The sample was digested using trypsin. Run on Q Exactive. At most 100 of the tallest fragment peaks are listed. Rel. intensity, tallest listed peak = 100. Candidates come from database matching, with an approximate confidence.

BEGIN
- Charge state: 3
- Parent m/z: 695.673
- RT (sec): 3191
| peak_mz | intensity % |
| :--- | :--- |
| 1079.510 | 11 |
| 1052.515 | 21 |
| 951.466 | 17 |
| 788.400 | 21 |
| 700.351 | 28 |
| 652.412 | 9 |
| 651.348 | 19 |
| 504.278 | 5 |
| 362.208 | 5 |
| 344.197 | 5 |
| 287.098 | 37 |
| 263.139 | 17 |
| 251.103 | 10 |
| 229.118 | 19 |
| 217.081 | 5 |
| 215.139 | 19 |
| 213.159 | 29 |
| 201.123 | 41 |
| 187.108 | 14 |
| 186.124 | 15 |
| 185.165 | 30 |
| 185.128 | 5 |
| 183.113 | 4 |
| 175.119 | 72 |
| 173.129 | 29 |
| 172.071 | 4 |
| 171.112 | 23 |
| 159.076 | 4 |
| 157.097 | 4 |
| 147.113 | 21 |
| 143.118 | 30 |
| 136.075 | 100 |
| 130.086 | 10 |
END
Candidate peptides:
#1 GNDYVVEAGKTYHFTVQ(deam)R [strong]
Modified residues: deamidation on Q17
Theoretical neutral mass: 2083.9963 Da
Explained intensity: 62%
Bond coverage: 8 of 17
Peaks accounted for: 175.119 -> y1+ | 504.278 -> y4+ | 651.348 -> y5+ | 788.400 -> y6+ | 951.466 -> y7+ | 1052.515 -> y8+ | 172.071 -> b2+ | 287.098 -> b3+ | 173.129 -> internal-TV-CO | 183.113 -> internal-TV-H2O | 186.124 -> internal-GK | 201.123 -> internal-TV | 229.118 -> internal-VE | 263.139 -> internal-YV | 362.208 -> internal-YVV | 136.075 -> Imm-Y